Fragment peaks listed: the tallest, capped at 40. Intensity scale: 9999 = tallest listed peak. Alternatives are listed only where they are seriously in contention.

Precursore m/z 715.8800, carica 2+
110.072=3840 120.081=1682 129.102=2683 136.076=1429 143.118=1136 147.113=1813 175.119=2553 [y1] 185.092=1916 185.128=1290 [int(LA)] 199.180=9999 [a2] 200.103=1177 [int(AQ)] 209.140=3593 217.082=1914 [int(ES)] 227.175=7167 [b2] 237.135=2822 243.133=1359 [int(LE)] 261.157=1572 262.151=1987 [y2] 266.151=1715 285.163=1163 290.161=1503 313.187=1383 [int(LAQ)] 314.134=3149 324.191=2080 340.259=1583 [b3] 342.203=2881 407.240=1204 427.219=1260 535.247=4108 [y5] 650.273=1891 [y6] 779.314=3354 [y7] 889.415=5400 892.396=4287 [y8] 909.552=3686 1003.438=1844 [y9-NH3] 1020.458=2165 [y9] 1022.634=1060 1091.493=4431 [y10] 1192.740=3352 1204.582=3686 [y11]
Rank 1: LILAQLEDSGESR
Confidence: near certain
Modified residues: none; Precursor error: +2.9 ppm; Explained intensity: 52%; Cleavages seen: 9 of 12; Protein: Uncharacterized protein LOC118270074 (LOC118270074, A0A9R0F713); Protein positions: 950-962; Species: Spodoptera frugiperda; Precursor neutral mass: 1429.745 Da

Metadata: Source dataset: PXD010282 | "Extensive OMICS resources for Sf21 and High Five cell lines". Species listed for the study: Spodoptera frugiperda and Trichoplusia ni. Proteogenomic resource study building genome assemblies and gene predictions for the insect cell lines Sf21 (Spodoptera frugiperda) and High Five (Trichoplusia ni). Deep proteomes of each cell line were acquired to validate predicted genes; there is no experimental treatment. The sample: strain: Sf21; material: cells; extract: tryptic peptides, high pH reversed-phase prefractionated; method: MaxQuant Andromeda peak list, HCD FTMS. The proteins had been digested by trypsin. Fragments with a clear isotope pattern were recalculated as singly charged ions.